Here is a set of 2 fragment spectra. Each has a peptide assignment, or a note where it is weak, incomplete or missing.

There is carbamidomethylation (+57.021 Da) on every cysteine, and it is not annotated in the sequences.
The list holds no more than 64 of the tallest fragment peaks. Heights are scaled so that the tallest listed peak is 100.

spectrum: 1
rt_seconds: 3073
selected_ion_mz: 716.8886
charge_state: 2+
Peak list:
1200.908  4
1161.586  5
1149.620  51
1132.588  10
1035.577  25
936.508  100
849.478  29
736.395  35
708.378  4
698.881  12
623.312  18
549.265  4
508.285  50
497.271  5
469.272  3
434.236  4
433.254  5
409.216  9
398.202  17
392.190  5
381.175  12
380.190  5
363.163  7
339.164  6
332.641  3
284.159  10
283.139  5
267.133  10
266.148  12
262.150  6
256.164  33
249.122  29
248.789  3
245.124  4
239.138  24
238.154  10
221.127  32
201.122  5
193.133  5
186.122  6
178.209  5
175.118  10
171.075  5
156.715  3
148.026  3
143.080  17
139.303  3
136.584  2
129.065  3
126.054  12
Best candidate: [Acetyl]-QLNVSILDVFSR - 0.70 / anything else - 0.30
Fragment annotation:
m/z 175.118: y1
m/z 262.150: y2
m/z 409.216: y3
m/z 508.285: y4
m/z 623.312: y5
m/z 736.395: y6
m/z 849.478: y7
m/z 936.508: y8
m/z 1035.577: y9
m/z 1149.620: y10
m/z 171.075: b1
m/z 284.159: b2
m/z 398.202: b3
m/z 497.271: b4
m/z 245.124: y2-NH3
m/z 392.190: y3-NH3
m/z 1132.588: y10-NH3
m/z 266.148: b2-H2O
m/z 267.133: b2-NH3
m/z 380.190: b3-H2O
m/z 381.175: b3-NH3
m/z 143.080: a1
m/z 256.164: a2
m/z 469.272: a4
m/z 708.378: precursor-NH3(2+)
m/z 201.122: internal-SI

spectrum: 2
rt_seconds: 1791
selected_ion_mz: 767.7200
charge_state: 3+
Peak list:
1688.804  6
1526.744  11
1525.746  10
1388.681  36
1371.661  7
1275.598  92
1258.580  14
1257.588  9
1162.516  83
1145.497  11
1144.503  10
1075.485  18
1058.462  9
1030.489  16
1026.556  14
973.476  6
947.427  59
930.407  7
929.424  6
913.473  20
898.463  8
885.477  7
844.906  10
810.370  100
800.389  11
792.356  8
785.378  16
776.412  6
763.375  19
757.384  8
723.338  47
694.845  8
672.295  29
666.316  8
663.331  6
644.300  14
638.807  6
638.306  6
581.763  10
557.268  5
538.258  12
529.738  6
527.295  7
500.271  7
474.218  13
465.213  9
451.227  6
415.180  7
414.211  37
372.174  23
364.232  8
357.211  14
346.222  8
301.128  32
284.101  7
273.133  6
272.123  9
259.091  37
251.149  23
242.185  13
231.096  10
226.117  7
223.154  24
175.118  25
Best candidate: LKDE[Methyl]LYHIISQHSGQSFER - 0.90
Fragment annotation:
m/z 175.118: y1
m/z 451.227: y3
m/z 226.117: y3(2+)
m/z 538.258: y4
m/z 666.316: y5
m/z 723.338: y6
m/z 810.370: y7
m/z 947.427: y8
m/z 474.218: y8(2+)
m/z 1075.485: y9
m/z 1162.516: y10
m/z 581.763: y10(2+)
m/z 1275.598: y11
m/z 638.306: y11(2+)
m/z 1388.681: y12
m/z 694.845: y12(2+)
m/z 1525.746: y13
m/z 763.375: y13(2+)
m/z 1688.804: y14
m/z 844.906: y14(2+)
m/z 1030.489: y17(2+)
m/z 242.185: b2
m/z 357.211: b3
m/z 500.271: b4
m/z 776.412: b6
m/z 913.473: b7
m/z 1026.556: b8
m/z 792.356: y7-H2O
m/z 929.424: y8-H2O
m/z 930.407: y8-NH3
m/z 465.213: y8-H2O(2+)
m/z 1058.462: y9-NH3
m/z 529.738: y9-NH3(2+)
m/z 1144.503: y10-H2O
m/z 1145.497: y10-NH3
m/z 1257.588: y11-H2O
m/z 1258.580: y11-NH3
m/z 1371.661: y12-NH3
m/z 885.477: a7
m/z 223.154: internal-HI-CO
m/z 231.096: internal-DE[Methyl]-CO
m/z 251.149: internal-HI
m/z 259.091: internal-DE[Methyl]
m/z 273.133: internal-YH-CO
m/z 301.128: internal-YH
m/z 364.232: internal-HII
m/z 372.174: internal-DE[Methyl]L
m/z 414.211: internal-LYH
m/z 527.295: internal-LYHI
m/z 557.268: internal-E[Methyl]LYH
m/z 638.807: y11(2+) isotope
m/z 1526.744: y13 isotope

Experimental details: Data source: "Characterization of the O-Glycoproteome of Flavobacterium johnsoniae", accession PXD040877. Sample origin: Flavobacterium johnsoniae UW101. Sample conditions: strain: UW101; material: soluble fraction; extract: SDS-PAGE gel bands, trypsin digest. The enzyme used for digestion was trypsin. Spectrometer: Orbitrap Fusion Lumos.